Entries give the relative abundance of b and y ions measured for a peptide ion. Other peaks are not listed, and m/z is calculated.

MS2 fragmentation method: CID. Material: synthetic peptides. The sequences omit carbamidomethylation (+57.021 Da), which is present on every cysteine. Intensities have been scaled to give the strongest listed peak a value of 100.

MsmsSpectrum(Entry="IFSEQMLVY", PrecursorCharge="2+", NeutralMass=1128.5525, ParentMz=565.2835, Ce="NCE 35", peak_list={182.0812: (43, "y1"), 261.1598: (14, "b2"), 281.1496: (7, "y2"), 348.1918: (2, "b3"), 394.2336: (4, "y3"), 477.2344: (2, "b4"), 525.2741: (9, "y4"), 605.2930: (4, "b5"), 653.3327: (2, "y5"), 736.3334: (5, "b6"), 782.3753: (2, "y6"), 849.4175: (14, "b7"), 869.4073: (46, "y7"), 948.4859: (100, "b8"), 1016.4758: (4, "y8")})

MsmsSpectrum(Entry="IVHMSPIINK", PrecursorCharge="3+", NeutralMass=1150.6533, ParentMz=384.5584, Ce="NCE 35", peak_list={131.0815: (1, "y2(2+)"), 147.1128: (5, "y1"), 187.6235: (4, "y3(2+)"), 213.1598: (6, "b2"), 241.1332: (1, "b4(2+)"), 244.1656: (4, "y4(2+)"), 261.1557: (25, "y2"), 284.6492: (25, "b5(2+)"), 292.6920: (71, "y5(2+)"), 333.1756: (67, "b6(2+)"), 336.2080: (4, "y6(2+)"), 350.2187: (9, "b3"), 374.2398: (100, "y3"), 389.7177: (3, "b7(2+)"), 401.7282: (2, "y7(2+)"), 446.2597: (84, "b8(2+)"), 470.2577: (24, "y8(2+)"), 481.2592: (3, "b4"), 487.3239: (17, "y4"), 503.2811: (7, "b9(2+)"), 519.7919: (74, "y9(2+)"), 568.2912: (26, "b5"), 584.3766: (27, "y5"), 665.3439: (14, "b6"), 671.4086: (1, "y6"), 778.4280: (6, "b7"), 802.4492: (1, "y7"), 891.5121: (1, "b8")})

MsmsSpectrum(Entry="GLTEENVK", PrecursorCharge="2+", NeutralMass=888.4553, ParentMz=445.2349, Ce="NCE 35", peak_list={147.1128: (4, "y1"), 171.1128: (23, "b2"), 245.1370: (1, "y4(2+)"), 246.1812: (2, "y2"), 272.1605: (12, "b3"), 360.1821: (59, "y6(2+)"), 360.2242: (59, "y3"), 401.2031: (3, "b4"), 489.2667: (11, "y4"), 530.2457: (3, "b5"), 618.3093: (22, "y5"), 644.2886: (2, "b6"), 719.3570: (100, "y6"), 743.3570: (5, "b7")})

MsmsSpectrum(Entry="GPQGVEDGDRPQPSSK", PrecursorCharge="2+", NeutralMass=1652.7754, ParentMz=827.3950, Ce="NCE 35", peak_list={283.1401: (3, "b3"), 321.1768: (3, "y3"), 340.1616: (3, "b4"), 418.2296: (24, "y4"), 439.2299: (10, "b5"), 486.2489: (4, "y9(2+)"), 506.2281: (1, "b10(2+)"), 543.7623: (2, "y10(2+)"), 546.2882: (1, "y5"), 568.2725: (7, "b6"), 608.2836: (3, "y11(2+)"), 618.7838: (1, "b12(2+)"), 643.3409: (25, "y6"), 657.8179: (1, "y12(2+)"), 667.3102: (3, "b13(2+)"), 683.2995: (32, "b7"), 686.3286: (25, "y13(2+)"), 710.8262: (1, "b14(2+)"), 740.3210: (1, "b8"), 750.3578: (5, "y14(2+)"), 754.3422: (5, "b15(2+)"), 798.8843: (4, "y15(2+)"), 799.4421: (73, "y7"), 855.3479: (28, "b9"), 914.4690: (3, "y8"), 971.4905: (100, "y9"), 1011.4490: (27, "b10"), 1086.5175: (28, "y10"), 1108.5018: (2, "b11"), 1215.5601: (36, "y11"), 1236.5603: (44, "b12"), 1314.6284: (5, "y12"), 1371.6499: (23, "y13"), 1420.6451: (3, "b14"), 1499.7085: (2, "y14"), 1507.6771: (1, "b15")})

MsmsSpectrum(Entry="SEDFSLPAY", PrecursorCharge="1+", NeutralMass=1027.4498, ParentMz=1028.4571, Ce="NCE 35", peak_list={332.1089: (10, "b3"), 350.1711: (32, "y3"), 463.2551: (11, "y4"), 479.1772: (13, "b4"), 550.2871: (3, "y5"), 566.2093: (2, "b5"), 679.2933: (100, "b6"), 697.3555: (2, "y6"), 776.3461: (3, "b7"), 812.3825: (3, "y7"), 847.3832: (19, "b8"), 941.4251: (1, "y8")})

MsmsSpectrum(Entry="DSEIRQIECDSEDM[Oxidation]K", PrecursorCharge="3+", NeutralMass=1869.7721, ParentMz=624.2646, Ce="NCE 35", peak_list={203.0663: (8, "b2"), 294.1482: (17, "y2"), 301.1506: (3, "b5(2+)"), 313.1285: (3, "y5(2+)"), 332.1089: (18, "b3"), 365.1799: (13, "b6(2+)"), 370.6420: (8, "y6(2+)"), 409.1751: (23, "y3"), 421.7220: (35, "b7(2+)"), 445.1929: (17, "b4"), 450.6573: (38, "y7(2+)"), 486.2433: (92, "b8(2+)"), 515.1786: (20, "y8(2+)"), 538.2177: (34, "y4"), 566.2586: (46, "b9(2+)"), 571.7206: (15, "y9(2+)"), 601.2940: (15, "b5"), 667.2881: (16, "b11(2+)"), 713.8005: (93, "y11(2+)"), 729.3526: (29, "b6"), 731.8094: (10, "b12(2+)"), 740.2767: (63, "y6"), 770.3425: (89, "y12(2+)"), 789.3228: (15, "b13(2+)"), 834.8638: (75, "y13(2+)"), 842.4366: (47, "b7"), 862.8405: (14, "b14(2+)"), 878.3798: (2, "y14(2+)"), 900.3074: (100, "y7"), 971.4792: (50, "b8"), 1029.3500: (43, "y8"), 1131.5099: (1, "b9"), 1142.4340: (2, "y9"), 1246.5369: (1, "b10")})

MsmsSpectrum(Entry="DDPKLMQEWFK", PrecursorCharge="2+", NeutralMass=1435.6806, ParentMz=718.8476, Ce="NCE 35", peak_list={231.0612: (1, "b2"), 285.1501: (1, "b5(2+)"), 294.1812: (1, "y2"), 328.1139: (1, "b3"), 369.1845: (1, "y5(2+)"), 414.6996: (1, "b7(2+)"), 456.2089: (1, "b4"), 479.2209: (1, "b8(2+)"), 480.2605: (2, "y3"), 491.2468: (1, "y7(2+)"), 555.2943: (2, "y8(2+)"), 569.2930: (1, "b5"), 572.2606: (1, "b9(2+)"), 603.8206: (100, "y9(2+)"), 609.3031: (1, "y4"), 645.7948: (1, "b10(2+)"), 661.3341: (4, "y10(2+)"), 700.3334: (1, "b6"), 737.3617: (2, "y5"), 828.3920: (1, "b7"), 868.4022: (6, "y6"), 957.4346: (1, "b8"), 981.4863: (11, "y7"), 1109.5812: (1, "y8"), 1143.5139: (1, "b9"), 1206.6340: (1, "y9"), 1290.5823: (1, "b10")})

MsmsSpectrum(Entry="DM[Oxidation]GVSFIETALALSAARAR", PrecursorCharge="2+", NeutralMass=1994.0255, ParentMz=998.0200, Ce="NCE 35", peak_list={320.0911: (1, "b3"), 402.2572: (1, "y3"), 419.1595: (1, "b4"), 464.7880: (1, "y9(2+)"), 473.2943: (1, "y4"), 500.3065: (1, "y10(2+)"), 506.1915: (1, "b5"), 544.3314: (1, "y5"), 550.8304: (8, "y11(2+)"), 615.3517: (3, "y12(2+)"), 631.3634: (3, "y6"), 653.2599: (1, "b6"), 671.8937: (3, "y13(2+)"), 744.4475: (2, "y7"), 745.4279: (3, "y14(2+)"), 766.3440: (1, "b7"), 788.9439: (2, "y15(2+)"), 815.4846: (2, "y8"), 838.4781: (2, "y16(2+)"), 866.9888: (9, "y17(2+)"), 875.4456: (1, "b17(2+)"), 895.3866: (4, "b8"), 910.9642: (2, "b18(2+)"), 928.5687: (1, "y9"), 940.5065: (100, "y18(2+)"), 999.6058: (1, "y10"), 1067.4714: (1, "b10"), 1100.6534: (6, "y11"), 1180.5554: (1, "b11"), 1229.6960: (2, "y12"), 1251.5925: (1, "b12"), 1342.7802: (1, "y13"), 1364.6766: (1, "b13"), 1451.7086: (1, "b14"), 1489.8485: (1, "y14"), 1522.7457: (1, "b15"), 1576.8806: (1, "y15"), 1593.7828: (1, "b16"), 1732.9705: (1, "y17"), 1749.8840: (1, "b17"), 1820.9211: (2, "b18")})

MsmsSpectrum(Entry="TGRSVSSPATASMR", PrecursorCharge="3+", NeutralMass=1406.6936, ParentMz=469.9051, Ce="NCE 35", peak_list={158.0924: (1, "b3(2+)"), 159.0764: (1, "b2"), 175.1190: (3, "y1"), 197.0994: (1, "y3(2+)"), 232.6179: (1, "y4(2+)"), 251.1426: (1, "b5(2+)"), 283.1418: (8, "y5(2+)"), 294.6586: (1, "b6(2+)"), 306.1594: (6, "y2"), 315.1775: (2, "b3"), 318.6603: (1, "y6(2+)"), 338.1747: (8, "b7(2+)"), 367.1867: (70, "y7(2+)"), 386.7010: (12, "b8(2+)"), 393.1915: (21, "y3"), 402.2096: (14, "b4"), 410.7027: (8, "y8(2+)"), 422.2196: (46, "b9(2+)"), 454.2187: (9, "y9(2+)"), 464.2286: (100, "y4"), 501.2780: (5, "b5"), 508.2620: (9, "b11(2+)"), 547.2690: (2, "y11(2+)"), 551.7780: (8, "b12(2+)"), 565.2762: (32, "y5"), 588.3100: (8, "b6"), 617.2982: (2, "b13(2+)"), 636.3134: (9, "y6"), 653.8303: (1, "y13(2+)"), 675.3420: (46, "b7"), 733.3661: (8, "y7"), 772.3948: (1, "b8"), 820.3982: (1, "y8"), 843.4319: (5, "b9"), 907.4302: (1, "y9"), 944.4796: (1, "b10")})

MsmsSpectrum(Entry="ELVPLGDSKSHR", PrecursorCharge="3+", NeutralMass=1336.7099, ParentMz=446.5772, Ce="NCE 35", peak_list={175.1190: (1, "y1"), 200.1086: (1, "y3(2+)"), 243.1339: (1, "b2"), 264.1561: (1, "y4(2+)"), 307.6721: (3, "y5(2+)"), 312.1779: (1, "y2"), 342.2024: (1, "b3"), 393.6963: (5, "y7(2+)"), 399.2099: (1, "y3"), 439.2551: (1, "b4"), 450.2383: (1, "y8(2+)"), 470.2609: (1, "b9(2+)"), 498.7647: (100, "y9(2+)"), 513.7769: (1, "b10(2+)"), 527.3049: (1, "y4"), 548.2989: (3, "y10(2+)"), 552.3392: (1, "b5"), 582.3064: (1, "b11(2+)"), 609.3607: (1, "b6"), 614.3369: (1, "y5"), 724.3876: (1, "b7"), 729.3638: (1, "y6"), 786.3853: (1, "y7"), 811.4196: (1, "b8"), 939.5146: (1, "b9")})